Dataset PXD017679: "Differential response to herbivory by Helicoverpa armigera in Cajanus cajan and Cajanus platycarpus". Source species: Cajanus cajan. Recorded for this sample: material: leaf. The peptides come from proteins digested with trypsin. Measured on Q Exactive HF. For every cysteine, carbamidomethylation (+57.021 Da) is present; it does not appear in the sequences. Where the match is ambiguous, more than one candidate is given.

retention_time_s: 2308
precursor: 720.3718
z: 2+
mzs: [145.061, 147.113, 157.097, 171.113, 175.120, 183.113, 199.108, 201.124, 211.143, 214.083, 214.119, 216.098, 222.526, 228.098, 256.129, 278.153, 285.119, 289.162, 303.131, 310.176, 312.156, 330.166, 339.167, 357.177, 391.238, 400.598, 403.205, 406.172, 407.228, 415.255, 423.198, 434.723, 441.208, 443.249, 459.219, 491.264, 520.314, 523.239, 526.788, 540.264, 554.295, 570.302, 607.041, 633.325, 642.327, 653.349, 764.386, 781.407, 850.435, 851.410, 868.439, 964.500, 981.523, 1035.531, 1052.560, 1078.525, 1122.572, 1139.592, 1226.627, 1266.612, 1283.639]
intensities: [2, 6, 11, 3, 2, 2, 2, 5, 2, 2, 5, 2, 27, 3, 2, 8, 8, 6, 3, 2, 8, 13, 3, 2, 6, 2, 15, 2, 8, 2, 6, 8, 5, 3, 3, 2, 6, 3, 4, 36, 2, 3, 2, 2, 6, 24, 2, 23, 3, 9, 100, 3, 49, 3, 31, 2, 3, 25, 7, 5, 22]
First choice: GVGSSAISQLHNNR (99%)
Monoisotopic mass: 1438.7277 Da | Precursor error: +0.9 ppm | Source protein: Sucrose-phosphate synthase (KK1_033491, A0A151RQZ6) | Protein positions: 985-998 | Taxon: Cajanus cajan | Measured neutral mass: 1438.729 Da
Fragment assignments: y1 175.120; y2 289.162; y3 403.205; y4 540.264; y5 653.349; y6 781.407; y7 868.439; y7++ 434.723; y8 981.523; y8++ 491.264; y9 1052.560; y9++ 526.788; y10 1139.592; y10++ 570.302; y11 1226.627; y12 1283.639; y12++ 642.327; b2 157.097; b3 214.119; b6 459.219; y4-NH3 523.239; y6-NH3 764.386; y7-H2O 850.435; y7-NH3 851.410; y8-NH3 964.500; y9-NH3 1035.531; y10-NH3 1122.572; y12-NH3 1266.612; b6-H2O 441.208; b7-H2O 554.295; int GS 145.061; int IS-H2O 183.113; int IS 201.124; int SQ 216.098; int GSSA 303.131